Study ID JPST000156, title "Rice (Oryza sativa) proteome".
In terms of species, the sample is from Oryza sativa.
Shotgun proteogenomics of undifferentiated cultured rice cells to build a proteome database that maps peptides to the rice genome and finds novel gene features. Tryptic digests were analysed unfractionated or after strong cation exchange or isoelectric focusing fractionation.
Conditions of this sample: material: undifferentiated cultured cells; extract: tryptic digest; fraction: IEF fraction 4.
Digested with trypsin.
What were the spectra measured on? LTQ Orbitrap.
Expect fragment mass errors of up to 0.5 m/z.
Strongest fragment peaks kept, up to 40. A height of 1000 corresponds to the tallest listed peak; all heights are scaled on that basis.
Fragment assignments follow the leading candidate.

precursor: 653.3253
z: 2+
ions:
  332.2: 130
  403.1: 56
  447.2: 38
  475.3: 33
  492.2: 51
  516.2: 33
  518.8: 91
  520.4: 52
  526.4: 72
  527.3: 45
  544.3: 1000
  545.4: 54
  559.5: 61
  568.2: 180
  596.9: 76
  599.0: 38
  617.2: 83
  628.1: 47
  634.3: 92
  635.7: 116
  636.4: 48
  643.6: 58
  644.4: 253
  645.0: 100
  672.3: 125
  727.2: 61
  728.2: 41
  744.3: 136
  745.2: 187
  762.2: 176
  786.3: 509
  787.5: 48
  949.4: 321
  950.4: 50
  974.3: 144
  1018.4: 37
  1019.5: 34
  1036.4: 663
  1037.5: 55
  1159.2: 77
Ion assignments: 332.2 y3 +GQK; 447.2 y4 +D; 544.3 y5 +P; 672.3 y6 +Q; 786.3 y7 +N; 949.4 y8 +Y; 475.3 y8++; 1036.4 y9 +S; 518.8 y9++; 568.2 y10++ +V; 596.9 y11++ +G; 520.4 b5; 634.3 b6 +N; 762.2 b7 +Q; 974.3 b9 +PD; 1018.4 y9-H2O; 617.2 b6-NH3; 744.3 b7-H2O; 745.2 b7-NH3; 492.2 a5; 644.4 p-H2O++; 545.4 y5 isotope; 787.5 y7 isotope; 950.4 y8 isotope; 1037.5 y9 isotope
Peptide matches: {"LGVSYNQPDGQK": "secure, 99%"}
Theoretical neutral mass: 1304.6361 Da | Precursor error: -0.0 ppm | Explained intensity: 84% | Bonds covered: 9 of 11 | Taxon: Oryza sativa